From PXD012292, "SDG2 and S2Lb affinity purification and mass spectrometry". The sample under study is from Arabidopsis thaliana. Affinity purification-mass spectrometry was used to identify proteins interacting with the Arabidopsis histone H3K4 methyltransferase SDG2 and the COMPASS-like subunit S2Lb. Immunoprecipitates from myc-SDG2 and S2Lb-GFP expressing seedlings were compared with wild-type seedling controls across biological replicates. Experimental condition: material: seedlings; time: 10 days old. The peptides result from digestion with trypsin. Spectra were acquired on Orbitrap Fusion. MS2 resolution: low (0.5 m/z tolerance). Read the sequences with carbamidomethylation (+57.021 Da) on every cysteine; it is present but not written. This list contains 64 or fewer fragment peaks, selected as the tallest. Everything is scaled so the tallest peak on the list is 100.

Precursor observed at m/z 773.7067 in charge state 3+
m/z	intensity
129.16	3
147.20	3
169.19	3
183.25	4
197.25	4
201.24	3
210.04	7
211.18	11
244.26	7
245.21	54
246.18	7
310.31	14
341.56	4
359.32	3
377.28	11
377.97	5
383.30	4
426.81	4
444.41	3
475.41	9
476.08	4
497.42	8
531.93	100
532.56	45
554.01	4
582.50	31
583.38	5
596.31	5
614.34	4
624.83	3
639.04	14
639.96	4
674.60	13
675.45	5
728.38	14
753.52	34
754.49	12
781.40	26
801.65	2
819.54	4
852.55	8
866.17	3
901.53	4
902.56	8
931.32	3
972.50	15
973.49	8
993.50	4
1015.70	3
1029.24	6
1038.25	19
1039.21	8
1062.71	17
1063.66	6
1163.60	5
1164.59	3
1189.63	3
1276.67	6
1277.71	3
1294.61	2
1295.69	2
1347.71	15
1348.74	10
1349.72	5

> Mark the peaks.
  245.21 y2
  359.32 y3
  972.50 y9
  781.40 b7
  993.50 b9
  497.42 b9^2
  554.01 b10^2
  1163.60 b11
  582.50 b11^2
  1276.67 b12
  639.04 b12^2
  1347.71 b13
  674.60 b13^2
  866.17 b17^2
  1038.25 b20^2
  129.16 a1
  753.52 a7
  973.49 y9 13C
  1164.59 b11 13C
  1277.71 b12 13C
  1348.74 b13 13C

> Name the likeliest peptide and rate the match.
RMHGEAVPDLGLAPGTQETNPE
Conf.: almost certain, 99%

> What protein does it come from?
Beta-amylase 2, chloroplastic (BAM2, O65258), residues 521 to 542; it is shared, with other genes numbering 1.

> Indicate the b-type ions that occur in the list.
b7, b9, b10, b11, b12, b13, b17 and b20.

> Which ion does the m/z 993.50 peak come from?
m/z 993.50 is assigned as b9, that is, the first 9 residues (RMHGEAVPD), charge 1+.

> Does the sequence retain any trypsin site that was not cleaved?
Missed cleavage count: 1; located after R1.